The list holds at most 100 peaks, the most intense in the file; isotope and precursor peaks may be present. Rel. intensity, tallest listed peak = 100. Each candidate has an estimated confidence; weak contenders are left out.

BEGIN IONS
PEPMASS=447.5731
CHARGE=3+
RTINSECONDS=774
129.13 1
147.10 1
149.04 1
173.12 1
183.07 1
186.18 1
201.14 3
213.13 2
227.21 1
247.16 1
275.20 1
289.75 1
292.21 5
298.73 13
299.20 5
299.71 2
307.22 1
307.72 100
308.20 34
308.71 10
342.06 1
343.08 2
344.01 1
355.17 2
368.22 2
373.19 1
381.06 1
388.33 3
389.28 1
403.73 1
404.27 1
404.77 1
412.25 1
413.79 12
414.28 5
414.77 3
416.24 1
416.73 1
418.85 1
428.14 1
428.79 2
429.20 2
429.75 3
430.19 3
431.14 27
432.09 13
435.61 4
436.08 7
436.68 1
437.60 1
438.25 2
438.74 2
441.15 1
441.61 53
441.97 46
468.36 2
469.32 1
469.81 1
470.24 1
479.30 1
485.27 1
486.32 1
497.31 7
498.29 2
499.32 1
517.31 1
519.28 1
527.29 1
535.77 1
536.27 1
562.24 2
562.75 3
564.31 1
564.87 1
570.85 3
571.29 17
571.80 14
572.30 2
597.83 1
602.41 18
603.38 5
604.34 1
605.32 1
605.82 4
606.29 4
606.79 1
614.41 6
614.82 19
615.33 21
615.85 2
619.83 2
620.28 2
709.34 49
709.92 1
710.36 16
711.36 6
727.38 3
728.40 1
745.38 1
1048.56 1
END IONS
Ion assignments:
- 388.33: y3 +IKK
- 614.41: y5 +PE
- 307.72: y5²⁺
- 413.79: y7²⁺ +PD
- 571.29: y10²⁺ +GKE
- 606.29: y11²⁺ +A
- 201.14: b2 +EA
- 727.38: b7
- 368.22: b4-H2O
- 497.31: b5-H2O
- 709.34: b7-H2O
- 441.61: prec-H2O³⁺
- 389.28: y3 M+1
- 728.40: b7 M+1
Match: EAGKEPDPEIKK - 99%
Modifications: none
Chemical formula: C58H97N15O21
Calculated monoisotopic mass: 1339.6983 Da
Intensity explained: 42%
Bonds covered: 5 of 11
Protein match: Formate acetyltransferase (Blon_1715, B7GSW1)
Position in protein: 145-156
Taxon: Bifidobacterium longum
Residues whose order the peaks leave open: G3-E5, P6-D7, P8-E9, I10-K12

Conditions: The study covers Bifidobacterium longum subsp. infantis and Bifidobacterium longum subsp. infantis ATCC 15697 = JCM 1222 = DSM 20088. Sample details: strain: ATCC 15697 (UMA 272); material: cells; medium: modified MRS with L-cysteine 0.03% only; time: mid-exponential phase. The enzyme used for digestion was trypsin. Instrument for these spectra: Orbitrap Fusion. Fragment m/z values are accurate only to about 0.5.